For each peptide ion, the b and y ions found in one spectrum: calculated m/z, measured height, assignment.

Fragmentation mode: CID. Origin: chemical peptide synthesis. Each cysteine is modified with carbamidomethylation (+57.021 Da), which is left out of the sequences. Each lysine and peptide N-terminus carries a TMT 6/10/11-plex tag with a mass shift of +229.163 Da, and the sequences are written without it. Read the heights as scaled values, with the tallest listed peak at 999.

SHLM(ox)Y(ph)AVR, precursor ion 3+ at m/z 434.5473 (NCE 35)
175.119;150 "y1"
227.634;90 "b2++"
274.187;40 "y2"
284.176;220 "b3++"
317.202;150 "b1"
345.224;90 "y3"
357.694;220 "b4++"
368.148;110 "y5++"
424.690;639 "y6++"
454.261;999 "b2"
479.209;240 "b5++"
493.220;20 "y7++"
514.727;370 "b6++"
564.262;70 "b7++"
567.345;120 "b3"
588.254;400 "y4"
714.381;10 "b4"
735.290;180 "y5"
848.374;10 "y6"

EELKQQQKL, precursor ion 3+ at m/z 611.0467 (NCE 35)
359.213;221 "b1"
479.802;179 "b4++"
488.255;515 "b2"
489.360;410 "y2"
543.832;273 "b5++"
601.339;105 "b3"
615.900;179 "y6++"
617.418;284 "y3"
672.442;999 "y7++"
736.964;505 "y8++"
745.477;273 "y4"
873.536;210 "y5"
958.597;53 "b4"
1086.656;42 "b5"
1214.714;32 "b6"
1342.773;21 "b7"
1343.877;11 "y7"

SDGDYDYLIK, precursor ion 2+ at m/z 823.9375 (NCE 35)
317.202;40 "b1"
376.276;320 "y1"
432.229;350 "b2"
489.251;190 "b3"
602.444;100 "y3"
604.278;999 "b4"
765.507;769 "y4"
767.341;60 "b5"
880.534;70 "y5"
882.368;799 "b6"
1043.597;549 "y6"
1045.431;130 "b7"
1158.624;250 "y7"
1215.646;330 "y8"
1271.599;250 "b9"
1330.673;60 "y9"

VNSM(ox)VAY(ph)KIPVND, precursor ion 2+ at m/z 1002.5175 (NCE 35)
329.239;30 "b1"
443.282;40 "b2"
444.209;120 "y4"
457.779;20 "y6++"
530.314;30 "b3"
557.293;20 "y5"
614.812;20 "y8++"
677.349;50 "b4"
724.375;110 "b8++"
776.417;60 "b5"
781.380;999 "y11++"
829.443;60 "b10++"
847.455;110 "b6"
878.977;330 "b11++"
914.551;70 "y6"
935.999;310 "b12++"
1090.484;30 "b7"
1157.581;40 "y7"
1228.618;60 "y8"
1327.686;40 "y9"
1447.742;20 "b8"
1560.826;120 "b9"
1561.753;60 "y11"
1675.796;20 "y12"
1756.947;20 "b11"